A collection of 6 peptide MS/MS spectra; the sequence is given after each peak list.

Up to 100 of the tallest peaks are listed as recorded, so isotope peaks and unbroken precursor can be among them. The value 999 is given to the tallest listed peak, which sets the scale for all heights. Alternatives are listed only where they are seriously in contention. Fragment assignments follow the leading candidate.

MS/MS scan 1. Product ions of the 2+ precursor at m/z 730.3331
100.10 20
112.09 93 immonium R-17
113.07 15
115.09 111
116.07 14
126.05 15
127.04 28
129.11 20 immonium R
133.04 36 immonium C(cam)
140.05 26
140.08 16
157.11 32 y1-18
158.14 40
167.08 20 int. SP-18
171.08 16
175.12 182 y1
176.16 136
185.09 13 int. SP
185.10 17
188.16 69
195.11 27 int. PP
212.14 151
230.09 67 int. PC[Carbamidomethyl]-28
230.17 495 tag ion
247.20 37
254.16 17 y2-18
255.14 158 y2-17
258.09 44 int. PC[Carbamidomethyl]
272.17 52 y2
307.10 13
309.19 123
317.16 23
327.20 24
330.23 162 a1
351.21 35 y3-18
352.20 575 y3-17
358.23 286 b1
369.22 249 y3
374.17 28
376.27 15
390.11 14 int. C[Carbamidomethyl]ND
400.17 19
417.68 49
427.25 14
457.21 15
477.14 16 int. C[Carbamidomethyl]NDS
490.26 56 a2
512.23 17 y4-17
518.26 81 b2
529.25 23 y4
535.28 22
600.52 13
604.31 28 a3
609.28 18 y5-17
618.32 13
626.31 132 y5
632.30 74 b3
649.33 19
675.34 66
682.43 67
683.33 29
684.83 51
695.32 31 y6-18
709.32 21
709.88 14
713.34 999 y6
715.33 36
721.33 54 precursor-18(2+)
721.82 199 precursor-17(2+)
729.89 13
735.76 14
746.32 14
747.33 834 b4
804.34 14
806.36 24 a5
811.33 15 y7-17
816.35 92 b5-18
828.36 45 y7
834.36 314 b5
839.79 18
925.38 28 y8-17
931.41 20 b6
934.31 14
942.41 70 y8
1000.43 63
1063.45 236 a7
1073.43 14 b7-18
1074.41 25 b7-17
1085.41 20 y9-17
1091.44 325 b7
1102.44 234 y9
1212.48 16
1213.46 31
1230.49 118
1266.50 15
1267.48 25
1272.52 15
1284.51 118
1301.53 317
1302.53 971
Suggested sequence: [TMT6plex]-QC[Carbamidomethyl]NDSPC[Carbamidomethyl]PPR, 0.99
Backbone bonds with an ion: 9 of 9; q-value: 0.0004

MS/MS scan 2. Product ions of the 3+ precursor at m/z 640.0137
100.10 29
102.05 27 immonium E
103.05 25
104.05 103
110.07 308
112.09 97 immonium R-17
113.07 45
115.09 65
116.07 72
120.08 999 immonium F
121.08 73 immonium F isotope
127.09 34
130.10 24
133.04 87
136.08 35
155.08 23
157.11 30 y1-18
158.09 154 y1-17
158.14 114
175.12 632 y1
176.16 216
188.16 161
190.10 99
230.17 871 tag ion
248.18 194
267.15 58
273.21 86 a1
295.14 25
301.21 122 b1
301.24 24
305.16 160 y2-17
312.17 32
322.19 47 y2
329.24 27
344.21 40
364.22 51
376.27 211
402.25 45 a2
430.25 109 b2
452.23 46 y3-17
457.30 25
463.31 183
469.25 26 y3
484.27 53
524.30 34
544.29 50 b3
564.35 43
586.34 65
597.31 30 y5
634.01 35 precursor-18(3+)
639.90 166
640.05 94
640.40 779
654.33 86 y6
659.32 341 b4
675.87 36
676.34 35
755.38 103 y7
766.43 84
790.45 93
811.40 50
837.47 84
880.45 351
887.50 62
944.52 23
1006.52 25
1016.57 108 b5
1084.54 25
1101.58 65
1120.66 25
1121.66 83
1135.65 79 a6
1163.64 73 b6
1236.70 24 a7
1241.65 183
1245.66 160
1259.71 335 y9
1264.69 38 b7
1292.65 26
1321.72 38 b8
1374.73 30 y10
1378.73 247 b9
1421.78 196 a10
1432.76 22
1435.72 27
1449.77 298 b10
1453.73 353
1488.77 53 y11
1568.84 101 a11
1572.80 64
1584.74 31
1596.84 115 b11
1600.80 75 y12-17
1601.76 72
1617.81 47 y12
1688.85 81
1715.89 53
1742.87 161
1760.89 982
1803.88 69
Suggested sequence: [TMT6plex]-AENDK[TMT6plex]FTGGAFFR, 0.99
Backbone bonds with an ion: 12 of 12; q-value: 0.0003

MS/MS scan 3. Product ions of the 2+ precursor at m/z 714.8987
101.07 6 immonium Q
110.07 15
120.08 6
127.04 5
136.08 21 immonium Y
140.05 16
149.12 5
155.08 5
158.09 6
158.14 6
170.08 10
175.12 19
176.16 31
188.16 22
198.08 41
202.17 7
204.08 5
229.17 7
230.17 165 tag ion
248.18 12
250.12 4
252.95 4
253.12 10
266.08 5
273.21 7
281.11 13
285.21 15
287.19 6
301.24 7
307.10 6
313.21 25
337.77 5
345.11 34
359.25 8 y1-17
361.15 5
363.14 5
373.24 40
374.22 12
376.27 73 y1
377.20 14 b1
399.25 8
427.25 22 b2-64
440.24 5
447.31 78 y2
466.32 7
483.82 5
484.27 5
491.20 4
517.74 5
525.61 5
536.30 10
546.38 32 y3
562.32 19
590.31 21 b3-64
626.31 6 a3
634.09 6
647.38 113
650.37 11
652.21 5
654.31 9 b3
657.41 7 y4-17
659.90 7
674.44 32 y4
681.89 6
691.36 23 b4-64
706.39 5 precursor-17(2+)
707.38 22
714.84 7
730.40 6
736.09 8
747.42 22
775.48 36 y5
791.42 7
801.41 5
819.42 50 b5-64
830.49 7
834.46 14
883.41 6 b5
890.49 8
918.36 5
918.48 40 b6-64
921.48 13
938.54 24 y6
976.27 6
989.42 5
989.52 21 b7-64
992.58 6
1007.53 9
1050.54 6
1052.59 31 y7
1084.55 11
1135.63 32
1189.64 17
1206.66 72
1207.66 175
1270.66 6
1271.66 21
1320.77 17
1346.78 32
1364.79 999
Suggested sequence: [TMT6plex]-M[Oxidation]NYTQVAK[TMT6plex], 0.90
Backbone bonds with an ion: 7 of 7; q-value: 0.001

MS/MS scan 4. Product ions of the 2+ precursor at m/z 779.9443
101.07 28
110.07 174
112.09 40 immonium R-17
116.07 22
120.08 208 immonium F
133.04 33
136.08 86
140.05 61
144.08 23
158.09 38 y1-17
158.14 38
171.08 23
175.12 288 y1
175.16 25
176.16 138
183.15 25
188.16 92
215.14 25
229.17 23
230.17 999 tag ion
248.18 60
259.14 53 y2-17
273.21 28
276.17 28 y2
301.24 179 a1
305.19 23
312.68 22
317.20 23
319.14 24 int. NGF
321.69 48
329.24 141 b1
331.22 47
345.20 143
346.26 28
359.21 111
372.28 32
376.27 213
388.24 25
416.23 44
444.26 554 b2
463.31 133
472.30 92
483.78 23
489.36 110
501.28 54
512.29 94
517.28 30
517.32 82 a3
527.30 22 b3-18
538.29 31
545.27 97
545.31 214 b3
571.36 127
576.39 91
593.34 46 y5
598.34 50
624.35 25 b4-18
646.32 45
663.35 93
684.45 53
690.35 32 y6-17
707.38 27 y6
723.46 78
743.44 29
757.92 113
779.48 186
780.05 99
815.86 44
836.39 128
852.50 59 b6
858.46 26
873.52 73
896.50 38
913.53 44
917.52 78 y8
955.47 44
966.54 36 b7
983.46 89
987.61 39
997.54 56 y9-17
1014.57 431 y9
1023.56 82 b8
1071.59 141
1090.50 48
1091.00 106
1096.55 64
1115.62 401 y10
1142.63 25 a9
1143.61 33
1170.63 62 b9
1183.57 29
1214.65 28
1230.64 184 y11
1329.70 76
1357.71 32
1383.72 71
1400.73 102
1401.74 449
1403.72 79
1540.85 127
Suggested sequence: [TMT6plex]-VDTPPLNGFLTR, 0.99
Backbone bonds with an ion: 10 of 11; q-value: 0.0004

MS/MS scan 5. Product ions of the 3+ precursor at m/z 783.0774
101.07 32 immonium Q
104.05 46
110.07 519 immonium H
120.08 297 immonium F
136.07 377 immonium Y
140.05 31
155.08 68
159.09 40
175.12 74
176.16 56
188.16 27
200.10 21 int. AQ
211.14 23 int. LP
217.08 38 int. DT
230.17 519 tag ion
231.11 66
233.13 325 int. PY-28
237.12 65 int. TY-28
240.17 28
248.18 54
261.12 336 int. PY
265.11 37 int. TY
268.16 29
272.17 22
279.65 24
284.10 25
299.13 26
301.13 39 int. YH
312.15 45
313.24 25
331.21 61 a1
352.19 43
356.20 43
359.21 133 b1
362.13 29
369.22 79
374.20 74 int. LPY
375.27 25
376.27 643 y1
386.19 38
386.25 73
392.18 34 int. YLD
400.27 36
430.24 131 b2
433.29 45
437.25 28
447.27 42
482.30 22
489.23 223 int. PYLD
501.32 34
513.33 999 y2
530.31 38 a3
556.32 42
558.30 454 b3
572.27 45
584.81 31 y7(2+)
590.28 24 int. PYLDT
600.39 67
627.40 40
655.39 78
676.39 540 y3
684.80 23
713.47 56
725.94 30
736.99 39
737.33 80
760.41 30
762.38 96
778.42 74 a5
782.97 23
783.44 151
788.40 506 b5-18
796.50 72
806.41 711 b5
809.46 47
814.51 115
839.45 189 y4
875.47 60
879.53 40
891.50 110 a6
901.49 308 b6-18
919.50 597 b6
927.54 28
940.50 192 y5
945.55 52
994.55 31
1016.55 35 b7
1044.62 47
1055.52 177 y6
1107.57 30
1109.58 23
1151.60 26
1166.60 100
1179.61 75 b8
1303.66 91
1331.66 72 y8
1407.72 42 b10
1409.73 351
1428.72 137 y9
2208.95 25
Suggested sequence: [TMT6plex]-EAQFTLPYLDTYYHK[TMT6plex], 0.99
Backbone bonds with an ion: 13 of 14; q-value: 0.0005

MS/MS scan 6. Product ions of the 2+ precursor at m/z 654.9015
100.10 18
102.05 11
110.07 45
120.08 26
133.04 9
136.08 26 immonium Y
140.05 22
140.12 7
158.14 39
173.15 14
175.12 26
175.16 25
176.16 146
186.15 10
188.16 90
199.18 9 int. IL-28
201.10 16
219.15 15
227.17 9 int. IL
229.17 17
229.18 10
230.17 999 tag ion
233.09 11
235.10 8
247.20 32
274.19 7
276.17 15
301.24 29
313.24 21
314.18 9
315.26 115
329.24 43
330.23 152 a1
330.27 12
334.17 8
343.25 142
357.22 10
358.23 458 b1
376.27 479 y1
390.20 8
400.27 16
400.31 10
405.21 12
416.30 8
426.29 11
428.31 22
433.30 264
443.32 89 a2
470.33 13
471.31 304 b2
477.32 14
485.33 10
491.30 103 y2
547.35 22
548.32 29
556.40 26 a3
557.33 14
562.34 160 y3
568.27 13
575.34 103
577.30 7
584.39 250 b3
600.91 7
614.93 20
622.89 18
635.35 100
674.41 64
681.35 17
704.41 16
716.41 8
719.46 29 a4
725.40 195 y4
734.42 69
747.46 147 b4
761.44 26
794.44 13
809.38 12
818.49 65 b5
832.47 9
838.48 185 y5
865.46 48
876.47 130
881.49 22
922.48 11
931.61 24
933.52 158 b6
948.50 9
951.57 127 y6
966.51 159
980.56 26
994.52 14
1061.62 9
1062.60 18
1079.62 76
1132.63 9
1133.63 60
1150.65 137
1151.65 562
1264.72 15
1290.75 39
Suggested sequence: [TMT6plex]-QILYADK[TMT6plex], 0.99
Backbone bonds with an ion: 6 of 6; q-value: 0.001

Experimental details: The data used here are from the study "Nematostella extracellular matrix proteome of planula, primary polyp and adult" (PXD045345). The material is from Nematostella vectensis. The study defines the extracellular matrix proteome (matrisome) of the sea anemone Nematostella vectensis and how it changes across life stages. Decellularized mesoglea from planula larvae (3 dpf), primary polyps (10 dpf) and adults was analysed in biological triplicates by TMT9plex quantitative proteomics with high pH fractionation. Proteins were cut into peptides with trypsin. The instrument in this experiment was Q Exactive.